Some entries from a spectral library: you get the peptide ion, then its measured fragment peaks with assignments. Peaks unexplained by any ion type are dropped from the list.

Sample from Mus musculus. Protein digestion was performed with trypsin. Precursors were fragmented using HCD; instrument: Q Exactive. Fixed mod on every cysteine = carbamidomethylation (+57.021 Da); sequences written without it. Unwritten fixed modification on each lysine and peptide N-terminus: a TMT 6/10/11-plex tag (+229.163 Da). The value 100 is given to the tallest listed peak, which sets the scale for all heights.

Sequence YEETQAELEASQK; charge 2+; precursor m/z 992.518
136.08	2	imm. Y
201.09	2	int AE
230.11	2	int TQ
230.17	100	cleaved tag
243.13	2	int EL
365.24	17	a1+
376.28	37	y1+
393.23	27	b1+
486.32	2	y2-H2O+
487.31	5	y2-NH3+
494.28	12	a2+
504.33	13	y2+
522.28	32	b2+
573.36	2	y3-H2O+
591.37	25	y3+
623.32	12	a3+
644.39	1	y4-H2O+
651.32	30	b3+
662.40	32	y4+
724.37	4	a4+
734.35	4	b4-H2O+
752.37	13	b4+
773.43	3	y5-H2O+
791.45	11	y5+
852.43	5	a5+
862.41	5	b5-H2O+
880.43	18	b5+
904.53	13	y6+
923.47	2	a6+
951.46	15	b6+
983.51	6	precursor-H2O++
984.01	8	precursor-NH3++
1015.57	2	y7-H2O+
1033.57	7	y7+
1052.51	3	a7+
1080.50	20	b7+
1104.61	8	y8+
1165.59	1	a8+
1166.59	1	a8+ iso1
1193.59	6	b8+
1215.65	3	y9-NH3+
1232.67	2	y9+
1294.64	1	a9+
1305.61	1	b9-NH3+
1322.63	11	b9+
1333.71	5	y10+
1393.66	3	b10+
1462.75	2	y11+
1480.70	2	b11+
1591.79	3	y12+
ID confidence: near certain, 99%